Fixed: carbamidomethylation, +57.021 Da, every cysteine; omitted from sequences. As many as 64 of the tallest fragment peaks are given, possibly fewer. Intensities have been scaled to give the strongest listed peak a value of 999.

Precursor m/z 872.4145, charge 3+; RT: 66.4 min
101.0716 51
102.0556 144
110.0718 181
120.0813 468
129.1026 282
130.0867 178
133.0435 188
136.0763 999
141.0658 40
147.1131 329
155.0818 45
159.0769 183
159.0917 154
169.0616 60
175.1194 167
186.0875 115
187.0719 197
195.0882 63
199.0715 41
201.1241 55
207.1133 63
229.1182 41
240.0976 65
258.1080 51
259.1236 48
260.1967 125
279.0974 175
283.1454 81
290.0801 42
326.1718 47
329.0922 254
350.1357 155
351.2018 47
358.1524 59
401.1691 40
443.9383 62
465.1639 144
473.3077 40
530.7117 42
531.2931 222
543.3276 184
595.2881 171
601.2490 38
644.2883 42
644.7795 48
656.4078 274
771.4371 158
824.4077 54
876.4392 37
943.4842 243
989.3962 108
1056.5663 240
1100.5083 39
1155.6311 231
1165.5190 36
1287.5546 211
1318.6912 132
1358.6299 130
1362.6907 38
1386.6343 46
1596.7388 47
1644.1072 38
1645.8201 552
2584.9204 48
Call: EGCEQEIAWGHYVIGDDIPGLTR
Confidence in the match: fairly high, 90%
Molecular formula: C114H171N31O38S; Intensity explained: 52%; Cleavages seen: 9 of 22; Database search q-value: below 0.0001; Neutral mass: 2614.222 Da; Stretches of unproven order: E1-G2, C3-H11, G15-D16, P19-T22
Ion assignments: immonium Y at 136.0763, y6 at 656.4078, b3-H2O at 329.0922, y9 at 943.4842, y10 at 1056.5663, y11 at 1155.6311, b2 at 187.0719, immonium C(cam) at 133.0435, y5 at 543.3276, a2 at 159.0769, immonium H at 110.0718, y1 at 175.1194, y7 at 771.4371, immonium W at 159.0917, a1 at 102.0556, y12 at 1318.6912, int. EQ-H2O at 240.0976, int. GH at 195.0882, b2-H2O at 169.0616, int. GHY at 358.1524, int. DI-CO at 201.1241, immonium Q at 101.0716, int. EQ at 258.1080, int. DIP at 326.1718, int. PG at 155.0818, int. CE at 290.0801, int. DI at 229.1182, int. IGDD at 401.1691, y16-H2O²⁺ at 876.4392
Likely co-fragmented peptide: DAYDIEYEFPM[Oxidation]GFK/2 at m/z 870.88, with y1 at 147.1131, b3 at 350.1357, y3 at 351.2018, b4 at 465.1639, y5 at 595.2881

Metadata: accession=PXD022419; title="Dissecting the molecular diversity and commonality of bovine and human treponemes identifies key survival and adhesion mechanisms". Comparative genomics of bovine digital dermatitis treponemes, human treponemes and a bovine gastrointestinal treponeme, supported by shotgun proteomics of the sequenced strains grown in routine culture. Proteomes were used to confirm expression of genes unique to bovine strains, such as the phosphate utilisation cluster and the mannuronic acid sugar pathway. Sample details: material: cell pellet. Peptides were produced with trypsin as the protease. Source instrument: Q Exactive.